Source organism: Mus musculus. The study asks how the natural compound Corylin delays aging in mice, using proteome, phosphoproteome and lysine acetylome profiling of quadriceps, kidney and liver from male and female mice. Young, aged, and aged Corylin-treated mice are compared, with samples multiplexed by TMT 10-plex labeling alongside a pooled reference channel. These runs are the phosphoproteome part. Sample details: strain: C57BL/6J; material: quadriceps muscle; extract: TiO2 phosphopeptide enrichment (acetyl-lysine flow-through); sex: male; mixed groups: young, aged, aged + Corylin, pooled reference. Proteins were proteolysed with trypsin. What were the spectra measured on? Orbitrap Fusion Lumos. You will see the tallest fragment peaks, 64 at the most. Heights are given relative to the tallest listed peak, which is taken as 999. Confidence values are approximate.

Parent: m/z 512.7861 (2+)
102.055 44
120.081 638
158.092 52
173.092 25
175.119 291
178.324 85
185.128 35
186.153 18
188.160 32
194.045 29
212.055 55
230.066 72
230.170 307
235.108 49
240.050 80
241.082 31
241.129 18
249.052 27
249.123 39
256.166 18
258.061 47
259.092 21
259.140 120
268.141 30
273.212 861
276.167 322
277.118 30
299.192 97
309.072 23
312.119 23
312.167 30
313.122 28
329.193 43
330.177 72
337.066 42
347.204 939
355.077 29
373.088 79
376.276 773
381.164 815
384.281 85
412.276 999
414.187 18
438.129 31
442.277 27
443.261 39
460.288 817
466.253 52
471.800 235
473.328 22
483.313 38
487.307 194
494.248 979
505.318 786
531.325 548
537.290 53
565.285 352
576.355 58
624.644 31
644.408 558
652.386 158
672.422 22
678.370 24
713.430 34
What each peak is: 175.119 = y1+ | 276.167 = y2+ | 347.204 = y3+ | 460.288 = y4+ | 531.325 = y5+ | 644.408 = y6+ | 381.164 = b1+ | 494.248 = b2+ | 565.285 = b3+ | 678.370 = b4+ | 158.092 = y1-NH3+ | 259.140 = y2-NH3+ | 329.193 = y3-H2O+ | 330.177 = y3-NH3+ | 442.277 = y4-H2O+ | 443.261 = y4-NH3+ | 466.253 = a2+ | 537.290 = a3+ | 173.092 = int. AT | 185.128 = int. LA | 256.166 = int. ALA | 230.170 = tag ion
Proposed sequence: (+229.16)-C(+47.98)LALATR [90%]
Precursor mass error: -0.9 ppm | Explained intensity: 52% | Bonds covered: 6 of 6